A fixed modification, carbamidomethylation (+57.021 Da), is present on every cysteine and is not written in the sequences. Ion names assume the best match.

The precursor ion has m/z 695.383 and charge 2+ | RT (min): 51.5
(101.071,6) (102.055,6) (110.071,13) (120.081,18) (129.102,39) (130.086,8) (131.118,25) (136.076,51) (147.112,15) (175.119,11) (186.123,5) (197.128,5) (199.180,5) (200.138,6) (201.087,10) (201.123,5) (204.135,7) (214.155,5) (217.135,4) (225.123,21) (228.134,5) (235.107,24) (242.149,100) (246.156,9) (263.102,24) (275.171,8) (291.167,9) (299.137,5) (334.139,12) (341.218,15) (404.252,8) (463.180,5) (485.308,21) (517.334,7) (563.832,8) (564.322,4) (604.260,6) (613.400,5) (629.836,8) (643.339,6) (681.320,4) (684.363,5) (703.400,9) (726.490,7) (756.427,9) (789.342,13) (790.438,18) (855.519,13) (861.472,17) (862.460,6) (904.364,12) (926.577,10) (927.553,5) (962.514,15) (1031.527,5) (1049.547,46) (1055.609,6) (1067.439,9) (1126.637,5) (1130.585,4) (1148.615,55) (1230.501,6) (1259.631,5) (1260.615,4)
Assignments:
m/z 147.112: y1 +K
m/z 291.167: y3 +GS
m/z 404.252: y4 +L
m/z 517.334: y5 +L
m/z 703.400: y7 +GE
m/z 790.438: y8 +S
m/z 861.472: y9 +A
m/z 962.514: y10 +T
m/z 1049.547: y11 +S
m/z 1148.615: y12 +V
m/z 242.149: b2 +IQ
m/z 341.218: b3 +V
m/z 129.102: y1-18
m/z 130.086: y1-17
m/z 1031.527: y11-18
m/z 629.836: y13-18^2
m/z 225.123: b2-17
m/z 214.155: a2
m/z 200.138: QV-28 internal
m/z 228.134: QV internal
m/z 101.071: imm(Q)
m/z 102.055: imm(E)
Proposed peptide: IQVSTASGELLGSK (prob. 98%)
PTMs: none; Elemental formula: C59H104N16O22; Bonds covered: 10 of 13; Protein match: Carboxylic ester hydrolase (100124192, A0A7M6UDJ1); Position in protein: 9-22; Protein's organism: Nasonia vitripennis; Neutral mass: 1388.751 Da; Residues the ladder does not order: I1-Q2, G8-E9, G12-S13

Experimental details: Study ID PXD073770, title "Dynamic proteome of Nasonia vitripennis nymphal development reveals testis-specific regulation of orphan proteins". organism=Nasonia vitripennis. Proteins were subjected to digestion with trypsin. Source instrument: Q Exactive HF.